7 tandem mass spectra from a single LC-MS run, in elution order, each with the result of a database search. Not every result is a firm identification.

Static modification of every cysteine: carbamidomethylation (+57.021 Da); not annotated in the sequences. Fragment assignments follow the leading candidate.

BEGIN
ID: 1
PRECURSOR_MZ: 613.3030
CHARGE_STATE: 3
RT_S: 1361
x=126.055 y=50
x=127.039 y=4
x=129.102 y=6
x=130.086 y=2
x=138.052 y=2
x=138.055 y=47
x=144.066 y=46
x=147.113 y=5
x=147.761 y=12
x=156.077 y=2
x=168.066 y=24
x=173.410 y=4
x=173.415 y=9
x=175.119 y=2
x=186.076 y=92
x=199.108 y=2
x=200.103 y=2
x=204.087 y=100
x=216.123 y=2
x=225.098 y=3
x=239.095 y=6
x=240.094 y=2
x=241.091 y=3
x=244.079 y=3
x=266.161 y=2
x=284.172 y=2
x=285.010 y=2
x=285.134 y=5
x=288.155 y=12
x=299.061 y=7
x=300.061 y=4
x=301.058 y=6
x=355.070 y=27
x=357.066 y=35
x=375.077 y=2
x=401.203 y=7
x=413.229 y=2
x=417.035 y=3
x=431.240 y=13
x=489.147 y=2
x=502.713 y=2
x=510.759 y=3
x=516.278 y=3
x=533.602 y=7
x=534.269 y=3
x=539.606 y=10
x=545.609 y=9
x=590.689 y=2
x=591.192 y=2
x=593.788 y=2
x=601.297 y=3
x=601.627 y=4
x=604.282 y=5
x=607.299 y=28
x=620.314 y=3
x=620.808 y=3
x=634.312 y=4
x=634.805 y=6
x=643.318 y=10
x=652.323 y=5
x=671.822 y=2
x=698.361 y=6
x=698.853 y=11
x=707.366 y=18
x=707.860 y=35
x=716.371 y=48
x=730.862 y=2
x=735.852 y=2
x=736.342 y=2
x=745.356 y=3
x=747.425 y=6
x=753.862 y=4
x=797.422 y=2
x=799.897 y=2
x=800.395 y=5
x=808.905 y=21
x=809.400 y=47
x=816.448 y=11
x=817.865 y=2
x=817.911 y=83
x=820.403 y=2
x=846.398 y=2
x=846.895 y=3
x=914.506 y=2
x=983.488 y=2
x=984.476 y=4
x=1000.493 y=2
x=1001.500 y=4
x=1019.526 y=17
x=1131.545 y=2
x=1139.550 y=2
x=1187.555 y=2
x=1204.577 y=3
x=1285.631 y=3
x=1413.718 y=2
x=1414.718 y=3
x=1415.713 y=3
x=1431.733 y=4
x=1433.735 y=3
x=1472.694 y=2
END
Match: not identified

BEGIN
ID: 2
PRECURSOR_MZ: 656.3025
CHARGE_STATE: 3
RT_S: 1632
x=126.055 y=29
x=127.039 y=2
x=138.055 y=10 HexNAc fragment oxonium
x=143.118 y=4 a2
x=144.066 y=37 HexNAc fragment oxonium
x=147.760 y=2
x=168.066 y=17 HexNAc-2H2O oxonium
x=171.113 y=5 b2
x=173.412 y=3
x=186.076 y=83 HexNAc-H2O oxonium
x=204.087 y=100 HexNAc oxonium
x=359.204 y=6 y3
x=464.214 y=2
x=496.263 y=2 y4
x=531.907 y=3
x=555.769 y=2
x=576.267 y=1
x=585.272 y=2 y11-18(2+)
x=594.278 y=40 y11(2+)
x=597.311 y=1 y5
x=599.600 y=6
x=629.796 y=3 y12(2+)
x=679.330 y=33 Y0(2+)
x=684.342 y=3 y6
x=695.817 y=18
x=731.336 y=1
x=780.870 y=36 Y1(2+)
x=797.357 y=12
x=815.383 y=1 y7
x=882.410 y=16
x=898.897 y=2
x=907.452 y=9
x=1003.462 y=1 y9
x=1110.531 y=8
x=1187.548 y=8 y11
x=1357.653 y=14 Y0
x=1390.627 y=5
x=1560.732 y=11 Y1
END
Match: VAPSSTMSTHPSR plus O-linked sugar of composition HexNAc3 (+609.238 Da), site not determined
Reliability: 0.90

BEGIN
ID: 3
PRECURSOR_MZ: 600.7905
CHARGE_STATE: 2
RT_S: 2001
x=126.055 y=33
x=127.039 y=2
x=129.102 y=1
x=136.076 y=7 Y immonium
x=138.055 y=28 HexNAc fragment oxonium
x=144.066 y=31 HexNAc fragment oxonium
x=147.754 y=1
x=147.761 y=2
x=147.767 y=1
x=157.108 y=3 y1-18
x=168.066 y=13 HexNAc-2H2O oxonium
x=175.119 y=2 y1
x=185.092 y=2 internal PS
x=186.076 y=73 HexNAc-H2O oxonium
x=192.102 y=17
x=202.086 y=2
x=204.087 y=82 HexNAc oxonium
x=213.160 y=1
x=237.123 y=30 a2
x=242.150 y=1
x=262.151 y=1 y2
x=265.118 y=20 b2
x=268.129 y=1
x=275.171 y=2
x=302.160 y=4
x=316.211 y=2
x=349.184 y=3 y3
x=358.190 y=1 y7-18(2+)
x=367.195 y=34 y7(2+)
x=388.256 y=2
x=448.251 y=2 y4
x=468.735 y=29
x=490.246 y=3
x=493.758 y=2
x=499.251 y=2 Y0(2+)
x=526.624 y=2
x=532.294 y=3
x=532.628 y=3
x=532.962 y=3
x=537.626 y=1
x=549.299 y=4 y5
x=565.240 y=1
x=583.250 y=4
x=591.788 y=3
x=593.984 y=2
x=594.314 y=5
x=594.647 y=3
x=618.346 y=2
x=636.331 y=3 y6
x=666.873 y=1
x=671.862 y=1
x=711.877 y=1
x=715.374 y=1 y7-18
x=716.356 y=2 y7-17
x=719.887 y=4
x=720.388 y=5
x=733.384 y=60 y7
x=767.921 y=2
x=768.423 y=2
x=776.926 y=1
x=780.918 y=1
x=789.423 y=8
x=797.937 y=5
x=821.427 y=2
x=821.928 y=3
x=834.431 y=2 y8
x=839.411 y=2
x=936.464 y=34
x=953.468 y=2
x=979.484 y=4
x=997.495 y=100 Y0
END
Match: YTPSTVSSR and O-linked sugar of composition HexNAc1 (+203.079 Da), position not fixed by the fragments
Reliability: 0.90

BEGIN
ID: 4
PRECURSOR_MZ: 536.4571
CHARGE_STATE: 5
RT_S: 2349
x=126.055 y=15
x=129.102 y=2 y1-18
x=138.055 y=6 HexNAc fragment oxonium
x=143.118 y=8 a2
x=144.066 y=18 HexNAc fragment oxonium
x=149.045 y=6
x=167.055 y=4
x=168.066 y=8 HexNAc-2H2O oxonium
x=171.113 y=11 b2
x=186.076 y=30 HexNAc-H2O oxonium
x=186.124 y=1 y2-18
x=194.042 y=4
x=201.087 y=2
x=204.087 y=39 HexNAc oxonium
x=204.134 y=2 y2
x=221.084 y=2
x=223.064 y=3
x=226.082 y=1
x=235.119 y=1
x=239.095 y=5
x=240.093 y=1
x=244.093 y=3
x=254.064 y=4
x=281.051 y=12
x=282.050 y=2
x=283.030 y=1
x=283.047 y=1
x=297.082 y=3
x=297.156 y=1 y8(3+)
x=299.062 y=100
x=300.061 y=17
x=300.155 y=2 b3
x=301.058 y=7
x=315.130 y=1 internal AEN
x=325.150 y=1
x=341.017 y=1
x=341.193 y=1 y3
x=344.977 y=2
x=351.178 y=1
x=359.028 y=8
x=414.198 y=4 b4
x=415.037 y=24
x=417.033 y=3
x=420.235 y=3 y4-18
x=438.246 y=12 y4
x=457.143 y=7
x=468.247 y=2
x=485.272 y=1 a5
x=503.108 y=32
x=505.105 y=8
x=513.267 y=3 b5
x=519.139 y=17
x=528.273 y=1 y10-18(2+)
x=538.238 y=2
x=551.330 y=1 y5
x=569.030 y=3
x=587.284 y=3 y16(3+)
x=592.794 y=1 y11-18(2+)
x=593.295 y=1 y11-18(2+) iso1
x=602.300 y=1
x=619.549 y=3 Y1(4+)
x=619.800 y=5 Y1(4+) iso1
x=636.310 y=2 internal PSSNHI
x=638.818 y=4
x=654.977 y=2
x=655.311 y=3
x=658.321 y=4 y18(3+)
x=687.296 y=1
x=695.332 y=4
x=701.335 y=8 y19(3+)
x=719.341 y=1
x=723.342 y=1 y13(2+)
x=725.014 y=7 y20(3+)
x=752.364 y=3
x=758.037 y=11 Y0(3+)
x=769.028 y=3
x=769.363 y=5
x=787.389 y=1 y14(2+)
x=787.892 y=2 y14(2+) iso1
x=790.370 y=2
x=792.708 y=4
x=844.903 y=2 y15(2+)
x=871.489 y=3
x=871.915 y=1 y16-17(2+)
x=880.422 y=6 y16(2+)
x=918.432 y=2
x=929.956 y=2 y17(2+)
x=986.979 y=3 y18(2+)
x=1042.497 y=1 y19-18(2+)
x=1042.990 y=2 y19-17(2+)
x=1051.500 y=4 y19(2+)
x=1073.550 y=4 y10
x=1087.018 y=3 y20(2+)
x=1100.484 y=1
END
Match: VAENVADKNEEPSSNHIPHGK, carrying O-linked sugar of composition HexNAc2 (+406.159 Da) at an undetermined site
Reliability: 0.90

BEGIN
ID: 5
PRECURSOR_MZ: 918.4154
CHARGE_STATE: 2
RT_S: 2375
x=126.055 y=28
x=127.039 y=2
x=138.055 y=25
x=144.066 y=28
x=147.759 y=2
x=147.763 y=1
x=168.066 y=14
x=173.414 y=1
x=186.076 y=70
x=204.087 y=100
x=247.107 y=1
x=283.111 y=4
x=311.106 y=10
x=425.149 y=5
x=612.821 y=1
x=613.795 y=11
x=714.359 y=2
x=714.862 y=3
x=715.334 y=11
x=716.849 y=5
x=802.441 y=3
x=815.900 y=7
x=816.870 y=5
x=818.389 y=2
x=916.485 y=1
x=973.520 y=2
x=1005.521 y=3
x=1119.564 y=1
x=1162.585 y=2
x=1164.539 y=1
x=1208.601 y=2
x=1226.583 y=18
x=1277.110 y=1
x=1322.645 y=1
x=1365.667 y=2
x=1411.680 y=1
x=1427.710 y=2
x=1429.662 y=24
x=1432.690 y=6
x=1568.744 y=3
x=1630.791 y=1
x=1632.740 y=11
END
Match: unknown

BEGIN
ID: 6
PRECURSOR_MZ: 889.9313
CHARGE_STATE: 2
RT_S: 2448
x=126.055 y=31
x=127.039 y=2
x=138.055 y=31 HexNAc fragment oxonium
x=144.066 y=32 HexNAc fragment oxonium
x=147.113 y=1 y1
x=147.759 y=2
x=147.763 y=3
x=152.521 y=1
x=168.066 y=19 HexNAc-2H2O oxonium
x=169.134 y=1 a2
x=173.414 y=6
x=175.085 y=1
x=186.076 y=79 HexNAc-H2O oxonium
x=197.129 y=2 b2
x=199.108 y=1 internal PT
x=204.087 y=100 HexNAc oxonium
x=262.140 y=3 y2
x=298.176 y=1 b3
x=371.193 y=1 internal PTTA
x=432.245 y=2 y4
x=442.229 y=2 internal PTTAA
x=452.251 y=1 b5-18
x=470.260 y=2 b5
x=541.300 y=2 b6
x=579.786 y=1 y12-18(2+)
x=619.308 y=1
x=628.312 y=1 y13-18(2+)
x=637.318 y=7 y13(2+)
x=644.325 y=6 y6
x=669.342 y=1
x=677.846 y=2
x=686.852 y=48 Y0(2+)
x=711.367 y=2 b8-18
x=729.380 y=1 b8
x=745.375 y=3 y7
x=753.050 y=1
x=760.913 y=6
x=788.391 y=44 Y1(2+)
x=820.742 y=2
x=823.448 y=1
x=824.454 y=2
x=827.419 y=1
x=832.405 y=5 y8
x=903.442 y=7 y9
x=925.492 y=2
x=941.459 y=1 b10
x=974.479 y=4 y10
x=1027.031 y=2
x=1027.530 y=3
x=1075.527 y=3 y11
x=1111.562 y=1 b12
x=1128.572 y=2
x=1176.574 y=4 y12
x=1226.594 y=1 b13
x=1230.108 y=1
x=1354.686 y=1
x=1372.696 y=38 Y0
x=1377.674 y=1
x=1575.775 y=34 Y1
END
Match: VPTTAASTPDAVDK plus O-linked sugar of composition HexNAc2 (+406.159 Da), site not determined
Reliability: 0.90

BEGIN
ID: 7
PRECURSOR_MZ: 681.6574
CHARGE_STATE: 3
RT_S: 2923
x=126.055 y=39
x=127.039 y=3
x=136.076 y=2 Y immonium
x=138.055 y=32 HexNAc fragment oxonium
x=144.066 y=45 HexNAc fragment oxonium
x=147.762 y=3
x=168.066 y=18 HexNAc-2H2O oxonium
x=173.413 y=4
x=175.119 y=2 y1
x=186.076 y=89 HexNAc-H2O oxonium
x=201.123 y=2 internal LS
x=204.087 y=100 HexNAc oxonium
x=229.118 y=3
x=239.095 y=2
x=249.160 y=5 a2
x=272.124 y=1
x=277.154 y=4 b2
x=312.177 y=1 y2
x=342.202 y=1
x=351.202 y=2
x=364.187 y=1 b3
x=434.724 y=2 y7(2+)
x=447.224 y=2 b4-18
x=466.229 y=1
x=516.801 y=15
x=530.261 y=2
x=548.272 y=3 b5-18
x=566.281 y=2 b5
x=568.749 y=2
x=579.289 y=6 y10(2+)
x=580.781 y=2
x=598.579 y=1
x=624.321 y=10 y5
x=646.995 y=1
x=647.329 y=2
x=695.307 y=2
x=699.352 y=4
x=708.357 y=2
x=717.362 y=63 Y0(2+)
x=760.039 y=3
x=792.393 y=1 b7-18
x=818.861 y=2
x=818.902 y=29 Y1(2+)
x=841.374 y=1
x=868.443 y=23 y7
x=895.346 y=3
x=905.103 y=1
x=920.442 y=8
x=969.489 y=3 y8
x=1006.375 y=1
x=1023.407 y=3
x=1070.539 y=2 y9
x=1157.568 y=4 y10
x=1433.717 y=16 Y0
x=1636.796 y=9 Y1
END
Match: YLSTTPFPSQHR and O-linked sugar of composition HexNAc3 (+609.238 Da), position not fixed by the fragments
Reliability: 0.90

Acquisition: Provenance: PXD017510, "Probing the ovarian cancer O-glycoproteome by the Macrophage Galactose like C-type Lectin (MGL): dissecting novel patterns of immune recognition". Sample from Homo sapiens. The sample: strain: SKOV-3; material: total cell lysate; genotype: COSMC knockout (SimpleCell); medium: McCoy's 5a with 10% fetal calf serum; health: ovarian cancer; extract: VVA lectin weak affinity chromatography Tn-glycopeptide enrichment. Protease for the digest: trypsin. Instrument used: Orbitrap Fusion. Fragmentation used: HCD.